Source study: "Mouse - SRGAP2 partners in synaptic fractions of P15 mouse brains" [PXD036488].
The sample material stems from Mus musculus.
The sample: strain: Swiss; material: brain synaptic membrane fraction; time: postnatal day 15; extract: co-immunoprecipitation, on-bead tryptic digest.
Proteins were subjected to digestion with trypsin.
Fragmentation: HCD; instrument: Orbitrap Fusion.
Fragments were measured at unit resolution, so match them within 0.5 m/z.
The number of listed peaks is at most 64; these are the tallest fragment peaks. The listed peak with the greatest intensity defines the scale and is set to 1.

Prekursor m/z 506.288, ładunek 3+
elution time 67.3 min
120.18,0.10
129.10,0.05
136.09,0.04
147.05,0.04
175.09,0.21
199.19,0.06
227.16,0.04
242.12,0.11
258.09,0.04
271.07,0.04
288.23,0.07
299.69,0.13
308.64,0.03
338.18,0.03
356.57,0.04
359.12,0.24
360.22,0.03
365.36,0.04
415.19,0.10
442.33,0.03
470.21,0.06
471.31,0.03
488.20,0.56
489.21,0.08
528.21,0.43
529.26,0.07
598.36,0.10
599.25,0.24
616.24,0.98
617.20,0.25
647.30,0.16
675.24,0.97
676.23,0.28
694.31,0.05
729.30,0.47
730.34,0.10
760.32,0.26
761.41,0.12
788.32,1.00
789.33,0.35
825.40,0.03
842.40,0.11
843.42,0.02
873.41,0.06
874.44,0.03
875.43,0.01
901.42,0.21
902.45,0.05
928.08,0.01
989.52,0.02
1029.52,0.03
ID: REELFLLQEALR
Match confidence: firm, 99%
Modified residues: none
Monoisotopic mass: 1515.8409 Da
Share of listed intensity explained: 90%
Bond coverage: 9 of 11
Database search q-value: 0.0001
Protein match: Kinesin-like protein KIF21B (Kif21b, Q9QXL1)
Position in protein: 948-959
Order taken from the database: R1-E3
Identified fragments:
175.09 y1 +R
288.23 y2 +L
359.12 y3 +A
488.20 y4 +E
616.24 y5 +Q
308.64 y5²⁺
729.30 y6 +L
365.36 y6²⁺
842.40 y7 +L
989.52 y8 +F
415.19 b3 +REE
528.21 b4 +L
675.24 b5 +F
338.18 b5²⁺
788.32 b6 +L
901.42 b7 +L
1029.52 b8 +Q
271.07 y2-NH3
470.21 y4-H2O
599.25 y5-NH3
825.40 y7-NH3
442.33 b7-H2O²⁺
129.10 a1
258.09 a2
647.30 a5
760.32 a6
120.18 imm F
360.22 y3+i
489.21 y4+i
529.26 b4+i
617.20 y5+i
676.23 b5+i
730.34 y6+i
789.33 b6+i
843.42 y7+i
902.45 b7+i